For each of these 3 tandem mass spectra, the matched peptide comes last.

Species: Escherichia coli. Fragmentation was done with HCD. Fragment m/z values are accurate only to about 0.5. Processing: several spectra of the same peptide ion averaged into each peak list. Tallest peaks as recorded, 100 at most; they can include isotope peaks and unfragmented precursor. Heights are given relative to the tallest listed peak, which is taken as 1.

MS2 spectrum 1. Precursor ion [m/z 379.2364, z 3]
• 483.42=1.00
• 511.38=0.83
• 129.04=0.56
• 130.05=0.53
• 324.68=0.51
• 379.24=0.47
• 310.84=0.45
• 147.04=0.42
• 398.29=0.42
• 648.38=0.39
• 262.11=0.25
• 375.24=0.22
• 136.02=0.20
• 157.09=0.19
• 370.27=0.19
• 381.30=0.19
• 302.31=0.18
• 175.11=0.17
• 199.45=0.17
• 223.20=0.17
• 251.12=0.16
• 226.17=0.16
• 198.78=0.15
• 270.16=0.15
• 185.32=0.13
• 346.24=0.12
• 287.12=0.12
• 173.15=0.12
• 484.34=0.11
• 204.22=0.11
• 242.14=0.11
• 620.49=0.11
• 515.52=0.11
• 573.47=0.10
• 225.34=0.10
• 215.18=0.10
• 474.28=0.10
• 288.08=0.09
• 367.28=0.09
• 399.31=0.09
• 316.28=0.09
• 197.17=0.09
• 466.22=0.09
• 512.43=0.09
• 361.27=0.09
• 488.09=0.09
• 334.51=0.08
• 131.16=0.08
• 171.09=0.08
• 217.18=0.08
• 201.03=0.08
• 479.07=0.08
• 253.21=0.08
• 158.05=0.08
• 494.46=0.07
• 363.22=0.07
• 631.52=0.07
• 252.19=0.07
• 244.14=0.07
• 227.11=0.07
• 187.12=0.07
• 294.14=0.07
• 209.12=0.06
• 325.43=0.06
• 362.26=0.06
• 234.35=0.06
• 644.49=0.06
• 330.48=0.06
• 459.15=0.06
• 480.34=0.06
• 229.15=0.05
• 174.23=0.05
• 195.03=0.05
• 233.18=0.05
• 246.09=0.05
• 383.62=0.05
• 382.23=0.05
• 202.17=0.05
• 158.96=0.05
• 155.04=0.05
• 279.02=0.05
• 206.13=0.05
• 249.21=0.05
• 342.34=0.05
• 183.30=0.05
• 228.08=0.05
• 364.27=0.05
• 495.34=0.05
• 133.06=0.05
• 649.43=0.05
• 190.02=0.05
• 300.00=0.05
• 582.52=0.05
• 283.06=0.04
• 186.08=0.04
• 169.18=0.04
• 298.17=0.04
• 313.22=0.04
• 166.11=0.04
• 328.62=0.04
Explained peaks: a1 or y1-H2O 129.04; y1 147.04; a2 242.14; y2 262.11; b2 270.16; b5^2+ 324.68; y3 375.24; b6^2+ or b3-NH3 381.30; b3 398.29; b3 M+1 399.31; b4 511.38; b4 M+1 512.43; b5 648.38; b5 M+1 649.43
Peptide call: RIQIHLLDK
Confidence in the match: confident, 99%
PTMs: none
Share of listed intensity explained: 32%

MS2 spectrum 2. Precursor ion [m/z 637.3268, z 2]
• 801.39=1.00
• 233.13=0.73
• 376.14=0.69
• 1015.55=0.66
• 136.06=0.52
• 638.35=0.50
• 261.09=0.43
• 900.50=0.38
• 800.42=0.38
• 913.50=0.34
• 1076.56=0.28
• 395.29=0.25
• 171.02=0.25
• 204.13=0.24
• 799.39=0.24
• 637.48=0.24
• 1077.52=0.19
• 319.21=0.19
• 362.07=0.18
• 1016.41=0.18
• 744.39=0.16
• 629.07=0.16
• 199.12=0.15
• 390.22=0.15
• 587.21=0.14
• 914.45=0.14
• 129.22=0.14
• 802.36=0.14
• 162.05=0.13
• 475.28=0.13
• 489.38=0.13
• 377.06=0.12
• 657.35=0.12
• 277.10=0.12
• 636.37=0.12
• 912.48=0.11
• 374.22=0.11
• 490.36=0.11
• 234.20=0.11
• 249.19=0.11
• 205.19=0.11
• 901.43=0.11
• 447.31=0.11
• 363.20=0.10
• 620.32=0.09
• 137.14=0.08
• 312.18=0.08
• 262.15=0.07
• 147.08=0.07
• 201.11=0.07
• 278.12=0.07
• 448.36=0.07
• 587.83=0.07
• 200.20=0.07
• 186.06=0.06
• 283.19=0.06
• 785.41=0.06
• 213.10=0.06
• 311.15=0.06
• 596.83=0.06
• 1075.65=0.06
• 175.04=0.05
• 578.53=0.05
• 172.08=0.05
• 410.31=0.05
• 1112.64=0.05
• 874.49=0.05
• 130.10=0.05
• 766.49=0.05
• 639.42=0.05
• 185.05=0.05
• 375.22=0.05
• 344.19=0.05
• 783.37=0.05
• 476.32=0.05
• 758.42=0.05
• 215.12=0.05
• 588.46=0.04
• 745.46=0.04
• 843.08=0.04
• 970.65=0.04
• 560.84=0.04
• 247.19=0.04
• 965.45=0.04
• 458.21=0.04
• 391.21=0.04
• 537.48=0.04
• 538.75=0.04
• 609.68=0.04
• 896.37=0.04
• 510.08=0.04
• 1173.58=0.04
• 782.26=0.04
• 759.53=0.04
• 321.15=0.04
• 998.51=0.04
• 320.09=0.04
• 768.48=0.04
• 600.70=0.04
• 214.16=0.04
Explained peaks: imm(Y) 136.06; y1 147.08; a2 171.02; y2-H2O 186.06; b2 199.12; y2 204.13; y3 319.21; b3-H2O 344.19; b3 362.07; y4 390.22; y4 M+1 391.21; a4 447.31; b4 475.28; b4 M+1 476.32; y5 489.38; b5-H2O 620.32; b6 785.41; y7 799.39; y8 912.48; y9 1075.65
Peptide call: TPYLYFVADGK
Confidence in the match: confident, 99%
PTMs: none
Share of listed intensity explained: 21%

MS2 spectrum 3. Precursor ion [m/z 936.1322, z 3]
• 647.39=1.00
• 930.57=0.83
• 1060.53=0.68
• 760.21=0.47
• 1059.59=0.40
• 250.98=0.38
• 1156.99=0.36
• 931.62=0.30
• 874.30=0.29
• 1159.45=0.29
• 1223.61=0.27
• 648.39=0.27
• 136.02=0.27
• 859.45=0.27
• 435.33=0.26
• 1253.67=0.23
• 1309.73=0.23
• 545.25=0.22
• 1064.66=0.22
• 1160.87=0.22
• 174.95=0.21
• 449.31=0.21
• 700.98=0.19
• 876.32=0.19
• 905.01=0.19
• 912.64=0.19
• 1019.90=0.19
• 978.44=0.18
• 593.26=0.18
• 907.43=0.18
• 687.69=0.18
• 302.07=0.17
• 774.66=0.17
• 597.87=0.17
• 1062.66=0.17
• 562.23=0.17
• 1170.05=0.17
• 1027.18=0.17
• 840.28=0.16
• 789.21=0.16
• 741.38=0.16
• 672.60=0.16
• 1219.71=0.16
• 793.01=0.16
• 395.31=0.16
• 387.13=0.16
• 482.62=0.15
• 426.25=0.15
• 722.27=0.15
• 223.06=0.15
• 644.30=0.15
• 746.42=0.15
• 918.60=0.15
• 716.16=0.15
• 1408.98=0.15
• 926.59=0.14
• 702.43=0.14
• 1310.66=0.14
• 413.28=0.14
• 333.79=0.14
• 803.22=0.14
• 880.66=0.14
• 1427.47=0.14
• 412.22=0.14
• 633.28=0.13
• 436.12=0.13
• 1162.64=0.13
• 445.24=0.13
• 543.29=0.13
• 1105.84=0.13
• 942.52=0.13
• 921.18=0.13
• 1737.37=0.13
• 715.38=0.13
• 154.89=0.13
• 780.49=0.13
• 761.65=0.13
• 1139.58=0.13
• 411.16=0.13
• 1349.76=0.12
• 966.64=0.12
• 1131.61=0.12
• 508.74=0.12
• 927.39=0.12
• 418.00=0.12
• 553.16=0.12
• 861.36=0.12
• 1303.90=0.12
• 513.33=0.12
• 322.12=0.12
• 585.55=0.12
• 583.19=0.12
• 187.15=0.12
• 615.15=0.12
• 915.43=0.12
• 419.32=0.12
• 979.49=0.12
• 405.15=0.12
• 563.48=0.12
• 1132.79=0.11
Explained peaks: imm(Y) 136.02; y2 322.12; y3 435.33; b4 449.31; y5 647.39; y5 M+1 648.39; b15^2+ 793.01; y8 930.57; y8 M+1 931.62; y9 1059.59; y23^2+ 1303.90; y11 1309.73; y11 M+1 1310.66
Peptide call: VTFTIYDAEGSVDVSYEGILPDLFR
Confidence in the match: confident, 99%
PTMs: none
Share of listed intensity explained: 22%